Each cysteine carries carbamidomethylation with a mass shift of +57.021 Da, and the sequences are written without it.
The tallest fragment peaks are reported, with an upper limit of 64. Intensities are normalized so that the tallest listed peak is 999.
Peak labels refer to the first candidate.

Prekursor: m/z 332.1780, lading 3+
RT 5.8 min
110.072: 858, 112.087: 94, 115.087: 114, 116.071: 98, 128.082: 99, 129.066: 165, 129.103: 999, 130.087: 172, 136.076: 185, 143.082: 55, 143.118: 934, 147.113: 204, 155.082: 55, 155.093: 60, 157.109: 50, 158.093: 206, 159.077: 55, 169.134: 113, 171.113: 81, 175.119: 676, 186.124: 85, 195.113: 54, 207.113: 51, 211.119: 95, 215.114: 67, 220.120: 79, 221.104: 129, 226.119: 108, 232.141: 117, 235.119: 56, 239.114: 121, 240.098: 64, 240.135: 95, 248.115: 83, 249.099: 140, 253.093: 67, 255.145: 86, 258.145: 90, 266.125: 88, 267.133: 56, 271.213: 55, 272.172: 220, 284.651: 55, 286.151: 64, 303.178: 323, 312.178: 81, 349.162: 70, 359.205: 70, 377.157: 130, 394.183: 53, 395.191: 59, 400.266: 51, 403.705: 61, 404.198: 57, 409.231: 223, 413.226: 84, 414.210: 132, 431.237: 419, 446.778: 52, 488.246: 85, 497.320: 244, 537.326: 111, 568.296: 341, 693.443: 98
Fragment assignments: y1 175.119, y2 232.141, y3 303.178, y4 431.237, y5 568.296, y5++ 284.651, b2 171.113, y1-H2O 157.109, y1-NH3 158.093, y2-NH3 215.114, y3-NH3 286.151, y4-H2O 413.226, y4-NH3 414.210, y7-NH3++ 404.198, a2 143.118, internal AG 129.066, internal QH 266.125, internal QQH 394.183, imm. H 110.072, imm. R-NH3 112.087
Suggested sequence: GLQQHQAGR
Assignment confidence: 0.99
PTMs: none; Elemental formula: C40H67N17O13; Calculated mass: 993.5104 Da; Explained intensity: 48%; Cleavages seen: 6 of 8; From protein: Mitochondrial inner membrane protein Mpv17 (Mpv17, P19258); Residues: 42-50; Precursor neutral mass: 993.512 Da; Order not shown by the fragments: G1-L2

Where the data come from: Sample species: Mus musculus. Digest: trypsin. The mass spectrometer used was Q Exactive HF, with HCD as the fragmentation method.